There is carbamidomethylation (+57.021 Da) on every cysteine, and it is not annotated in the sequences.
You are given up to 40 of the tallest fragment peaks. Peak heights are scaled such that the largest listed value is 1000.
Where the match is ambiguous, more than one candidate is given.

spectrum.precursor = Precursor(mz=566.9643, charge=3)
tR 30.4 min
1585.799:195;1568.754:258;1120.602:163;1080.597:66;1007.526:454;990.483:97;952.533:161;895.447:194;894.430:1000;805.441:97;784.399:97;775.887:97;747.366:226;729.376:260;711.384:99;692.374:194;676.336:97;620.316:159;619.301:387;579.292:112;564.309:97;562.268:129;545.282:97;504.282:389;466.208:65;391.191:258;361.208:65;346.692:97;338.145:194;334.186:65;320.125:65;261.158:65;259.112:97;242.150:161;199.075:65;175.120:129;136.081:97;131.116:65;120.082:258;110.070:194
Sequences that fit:
#1 IQEAHLIFQDLSER (0.99)
Modified residues: none; Elemental formula: C75H119N21O24; Precursor mass error: -1.5 ppm; Share of listed intensity explained: 82%; Backbone bonds with an ion: 10 of 13; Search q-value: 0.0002; Source protein: Coatomer subunit epsilon (LOC101514501, A0A1S2XE17); Protein's organism: Cicer arietinum
Marked peaks:
1585.799:195 [y13];1568.754:258 [y13-17];1120.602:163 [y9];1080.597:66 [b9];1007.526:454 [y8];990.483:97 [y8-17];952.533:161 [b8];895.447:194 [none];894.430:1000 [y7];805.441:97 [b7];784.399:97 [y13-18^2];775.887:97 [none];747.366:226 [y6];729.376:260 [y12^2];711.384:99 [none];692.374:194 [b6];676.336:97 [none];620.316:159 [y10-18^2];619.301:387 [y5];579.292:112 [b5];564.309:97 [none];562.268:129 [b5-17];545.282:97 [none];504.282:389 [y4];466.208:65 [QEAH internal];391.191:258 [y3];361.208:65 [none];346.692:97 [b6^2];338.145:194 [EAH internal];334.186:65 [none];320.125:65 [none];261.158:65 [none];259.112:97 [none];242.150:161 [b2];199.075:65 [none];175.120:129 [y1];136.081:97 [none];131.116:65 [none];120.082:258 [imm F];110.070:194 [imm H]

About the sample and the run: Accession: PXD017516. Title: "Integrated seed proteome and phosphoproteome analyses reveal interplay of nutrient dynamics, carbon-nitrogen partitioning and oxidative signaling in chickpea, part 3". Sample origin: Cicer arietinum. Experimental condition: material: seed; extract: TiO2 phosphopeptide enrichment. Proteins were subjected to digestion with trypsin. Spectra were acquired on TripleTOF 6600.